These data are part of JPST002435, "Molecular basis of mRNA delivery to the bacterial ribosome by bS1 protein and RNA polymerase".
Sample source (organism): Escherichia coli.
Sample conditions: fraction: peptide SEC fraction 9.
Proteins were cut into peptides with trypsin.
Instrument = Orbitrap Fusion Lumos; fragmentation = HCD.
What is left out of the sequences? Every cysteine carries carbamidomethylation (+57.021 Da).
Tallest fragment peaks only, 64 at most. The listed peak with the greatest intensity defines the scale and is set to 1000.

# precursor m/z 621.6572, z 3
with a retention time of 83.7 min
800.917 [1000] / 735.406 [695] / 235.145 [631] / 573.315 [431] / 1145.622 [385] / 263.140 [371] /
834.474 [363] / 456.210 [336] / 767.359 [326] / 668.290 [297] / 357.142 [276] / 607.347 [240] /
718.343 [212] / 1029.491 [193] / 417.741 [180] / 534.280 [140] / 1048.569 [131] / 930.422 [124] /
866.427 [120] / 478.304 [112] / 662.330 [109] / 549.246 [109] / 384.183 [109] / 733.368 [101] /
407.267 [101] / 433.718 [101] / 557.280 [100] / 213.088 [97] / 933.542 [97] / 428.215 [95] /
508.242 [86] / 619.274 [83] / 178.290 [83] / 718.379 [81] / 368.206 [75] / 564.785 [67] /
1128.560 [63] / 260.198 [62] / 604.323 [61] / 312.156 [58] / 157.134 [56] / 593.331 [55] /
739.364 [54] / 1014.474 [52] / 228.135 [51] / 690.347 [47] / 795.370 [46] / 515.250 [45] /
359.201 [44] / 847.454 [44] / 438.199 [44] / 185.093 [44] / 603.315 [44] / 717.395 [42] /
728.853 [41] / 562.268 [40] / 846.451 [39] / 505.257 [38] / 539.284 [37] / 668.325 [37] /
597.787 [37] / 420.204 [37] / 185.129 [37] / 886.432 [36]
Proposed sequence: YVPSGDVPDVVQEAFIK
Probability correct: 0.99
PTMs: none
Formula: C86H131N19O27
Calculated monoisotopic mass: 1861.9462 Da
Intensity explained: 74%
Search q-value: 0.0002
Protein: ECF RNA polymerase sigma-E factor (rpoE, P0AGB8)
Position in protein: 40-56
Organism: Escherichia coli
Measured neutral mass: 1861.950 Da
Order taken from the database: Y1-V2, P3-D6, I16-K17
Peak identities: 185.093 int(PS), 213.088 int(PD), 228.135 int(VQ), 235.145 a2, 260.198 y2, 263.140 b2, 312.156 int(DVP), 357.142 int(PSGD), 359.201 y6-H2O++, 368.206 y6++, 407.267 y3, 417.741 y7++, 428.215 int(VQEA), 456.210 int(PSGDV), 478.304 y4, 534.280 y15+++, 539.284 int(PDVVQ), 573.315 y10++, 607.347 y5, 619.274 b6, 668.325 int(PDVVQE), 690.347 a7, 717.395 y6-H2O, 718.343 b7, 718.379 y6-NH3, 735.406 y6, 800.917 y15++, 834.474 y7, 930.422 b9, 933.542 y8, 1029.491 b10, 1048.569 y9, 1128.560 b11, 1145.622 y10
Probably co-isolated: ALTEANGDIELAIENMR (3+), giving 185.129 b2, 420.204 y3, 549.246 y4, 662.330 y5, 733.368 y6, 846.451 y7, 1014.474 b10